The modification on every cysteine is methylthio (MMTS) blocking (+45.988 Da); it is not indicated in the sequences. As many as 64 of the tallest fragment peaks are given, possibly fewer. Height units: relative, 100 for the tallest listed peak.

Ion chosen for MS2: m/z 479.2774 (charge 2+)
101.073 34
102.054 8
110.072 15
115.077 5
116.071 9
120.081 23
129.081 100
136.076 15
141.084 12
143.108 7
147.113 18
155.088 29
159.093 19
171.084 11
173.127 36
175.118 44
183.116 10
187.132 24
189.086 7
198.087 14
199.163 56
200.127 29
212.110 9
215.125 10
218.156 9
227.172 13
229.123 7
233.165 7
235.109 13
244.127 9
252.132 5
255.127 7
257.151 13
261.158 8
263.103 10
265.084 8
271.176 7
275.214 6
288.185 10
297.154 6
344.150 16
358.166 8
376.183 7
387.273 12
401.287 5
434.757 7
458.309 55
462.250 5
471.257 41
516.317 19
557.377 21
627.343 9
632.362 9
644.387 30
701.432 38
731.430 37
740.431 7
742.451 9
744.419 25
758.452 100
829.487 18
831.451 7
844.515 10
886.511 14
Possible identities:
- AGAGGSVGLIR | 0.99
Modifications: none; Mass error: -0.1 ppm; Intensity explained: 30%; Bond coverage: 8 of 10; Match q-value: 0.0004; Protein match: Enoyl-CoA hydratase, mitochondrial (ECHS1, A0A8V0ZRA3); Protein positions: 52-62; Organism: Gallus gallus
Interpreted peaks: y1 +R at 175.118, y3 +LI at 401.287, y4 +G at 458.309, y5 +V at 557.377, y7 +GS at 701.432, y8 +G at 758.452, y9 +A at 829.487, y10 +G at 886.511, y2-NH3 at 271.176, y10-H2O(2+) at 434.757, a2 at 101.073, int. GSV at 244.127

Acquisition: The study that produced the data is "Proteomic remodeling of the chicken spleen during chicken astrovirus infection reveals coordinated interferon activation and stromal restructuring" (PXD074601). This one is from Gallus gallus. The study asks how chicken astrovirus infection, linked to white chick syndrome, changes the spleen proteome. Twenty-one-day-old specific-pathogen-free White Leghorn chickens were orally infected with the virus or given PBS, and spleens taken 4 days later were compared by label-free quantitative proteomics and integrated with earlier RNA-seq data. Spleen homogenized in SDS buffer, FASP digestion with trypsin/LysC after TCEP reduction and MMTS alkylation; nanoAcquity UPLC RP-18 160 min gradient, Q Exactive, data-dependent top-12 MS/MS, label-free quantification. Sample details: strain: specific-pathogen-free White Leghorn; material: spleen; time: 4 days post-infection. Proteolysis: trypsin. These spectra were measured on Q Exactive.